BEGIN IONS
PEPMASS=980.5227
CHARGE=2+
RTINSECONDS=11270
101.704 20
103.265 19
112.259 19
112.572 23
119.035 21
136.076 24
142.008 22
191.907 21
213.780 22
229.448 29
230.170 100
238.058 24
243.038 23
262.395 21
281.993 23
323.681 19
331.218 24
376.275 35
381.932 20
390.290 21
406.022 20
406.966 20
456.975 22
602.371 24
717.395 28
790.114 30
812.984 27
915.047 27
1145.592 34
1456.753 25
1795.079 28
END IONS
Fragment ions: 376.28 = y1, 331.22 = b1, 602.37 = b4, 717.40 = b5, 1145.59 = b9, 136.08 = imm Y, 230.17 = whole tag
Sequence: (+229.16)-TTGLDEGLEYEFK(+229.16) [90%]
Mods: a TMT 6/10/11-plex tag on the N-terminus and a TMT 6/10/11-plex tag on K13; Precursor mass error: +3.4 ppm; Intensity explained: 33%; Bonds covered: 5 of 12; Organism: Oryctolagus cuniculus; Observed mass: 1959.031 Da

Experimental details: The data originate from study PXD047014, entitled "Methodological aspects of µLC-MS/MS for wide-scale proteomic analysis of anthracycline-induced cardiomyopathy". Sample source (organism): Oryctolagus cuniculus. Experimental condition: strain: New Zealand White; material: left ventricular myocardium; tmt channels: daunorubicin-treated and saline control, 3 animals each. Proteins were digested with trypsin. Acquired on Q Exactive with HCD.